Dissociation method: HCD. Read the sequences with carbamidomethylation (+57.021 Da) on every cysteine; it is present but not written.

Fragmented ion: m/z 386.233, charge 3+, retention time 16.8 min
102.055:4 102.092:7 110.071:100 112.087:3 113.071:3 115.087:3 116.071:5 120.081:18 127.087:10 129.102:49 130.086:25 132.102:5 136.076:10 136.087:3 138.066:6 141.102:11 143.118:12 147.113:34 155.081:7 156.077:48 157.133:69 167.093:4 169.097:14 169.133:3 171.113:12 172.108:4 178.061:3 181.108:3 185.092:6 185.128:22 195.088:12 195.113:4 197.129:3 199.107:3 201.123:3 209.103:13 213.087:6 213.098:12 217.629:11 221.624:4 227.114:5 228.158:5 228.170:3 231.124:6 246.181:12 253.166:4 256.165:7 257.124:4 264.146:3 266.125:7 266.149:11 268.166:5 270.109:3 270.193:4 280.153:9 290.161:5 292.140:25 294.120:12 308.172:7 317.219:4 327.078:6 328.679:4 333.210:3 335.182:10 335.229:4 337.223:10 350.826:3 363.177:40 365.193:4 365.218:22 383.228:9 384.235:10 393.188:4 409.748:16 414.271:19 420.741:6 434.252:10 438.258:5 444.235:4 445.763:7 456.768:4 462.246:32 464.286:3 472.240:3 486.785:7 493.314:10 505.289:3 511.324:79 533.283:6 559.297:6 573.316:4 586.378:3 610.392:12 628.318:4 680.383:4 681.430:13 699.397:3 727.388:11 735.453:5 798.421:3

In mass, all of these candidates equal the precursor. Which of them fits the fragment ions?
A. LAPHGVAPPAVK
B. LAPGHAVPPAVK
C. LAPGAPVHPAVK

It is B, LAPGHAVPPAVK.

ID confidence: 0.99
Marked peaks:
ion	m/z
immonium H	110.07
y5	511.32
a2	157.13
y1-18	129.10
internal-APGH	363.18
y1	147.11
internal-PGHAV	462.25
y1-17	130.09
internal-PGH	292.14
internal-AVPP	365.22
b2	185.13
y4	414.27
y8^2+	409.75
y7	681.43
y6	610.39
y2	246.18
internal-PPA	266.15
internal-HAV	308.17
y10^2+	486.79
internal-GHA	266.13
y5^2+	256.17
internal-PGHAVP	559.30
b9^2+	420.74
y9^2+	438.26
internal-AVP	268.17
y3	317.22
internal-GHAV	365.19
y2-18	228.17